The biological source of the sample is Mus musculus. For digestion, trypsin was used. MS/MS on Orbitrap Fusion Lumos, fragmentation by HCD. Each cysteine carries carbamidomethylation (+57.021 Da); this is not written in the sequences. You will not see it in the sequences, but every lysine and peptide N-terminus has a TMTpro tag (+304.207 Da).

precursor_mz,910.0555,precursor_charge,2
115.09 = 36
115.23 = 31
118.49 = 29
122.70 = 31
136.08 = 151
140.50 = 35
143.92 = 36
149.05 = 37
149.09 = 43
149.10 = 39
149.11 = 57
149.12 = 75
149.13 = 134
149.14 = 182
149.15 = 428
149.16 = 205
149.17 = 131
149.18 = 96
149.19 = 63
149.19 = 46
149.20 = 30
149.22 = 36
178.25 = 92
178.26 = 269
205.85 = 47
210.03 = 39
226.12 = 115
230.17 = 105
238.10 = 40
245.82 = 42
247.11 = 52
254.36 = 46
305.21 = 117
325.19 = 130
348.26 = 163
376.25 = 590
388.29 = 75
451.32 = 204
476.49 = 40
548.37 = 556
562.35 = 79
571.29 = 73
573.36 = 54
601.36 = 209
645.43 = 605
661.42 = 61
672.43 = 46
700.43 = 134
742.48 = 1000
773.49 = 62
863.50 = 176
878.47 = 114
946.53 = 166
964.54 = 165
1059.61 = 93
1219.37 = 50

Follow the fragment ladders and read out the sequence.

Charge 2+ and m/z 910.0555 put the neutral mass of the precursor at 1818.096 Da.

y ladder, read from the C-terminal end, beginning with water plus a proton (19.018):
y1 451.32: +432.30 = K(+304.21)
y2 548.37: +97.05 = P
y3 645.43: +97.06 = P
y4 742.48: +97.05 = P
The last y ion falls 1076.62 short of MH+, which corresponds to a gap that this step does not resolve

b series, read from the N-terminus, beginning at a proton (1.007):
b1 376.25: +375.24 = A with the terminal +304.21
b3 601.36: +225.11 = possibly P + Q (order not shown)
b4 700.43: +99.07 = V
b5 863.50: +163.07 = Y
b6 964.54: +101.04 = T

From b 964.54, y 742.48 and the neutral mass: 113.09 = L/I

Result: A(225.11 Da)VYTLPPPK, incomplete where a mass is shown. L = Leu or Ile.

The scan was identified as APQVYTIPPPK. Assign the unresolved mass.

- PQ: calculated 225.111, observed 225.11
Calculated mass 1818.090 Da; observed 1818.096 Da.

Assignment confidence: 0.99
Fragment ions: 136.08 = immonium Y, 226.12 = int PQ, 305.21 = cleaved tag, 325.19 = int PQV, 348.26 = a1, 376.25 = b1, 451.32 = y1, 548.37 = y2, 573.36 = a3, 601.36 = b3, 645.43 = y3, 700.43 = b4, 742.48 = y4, 863.50 = b5, 946.53 = b6-H2O, 964.54 = b6, 1059.61 = b7-H2O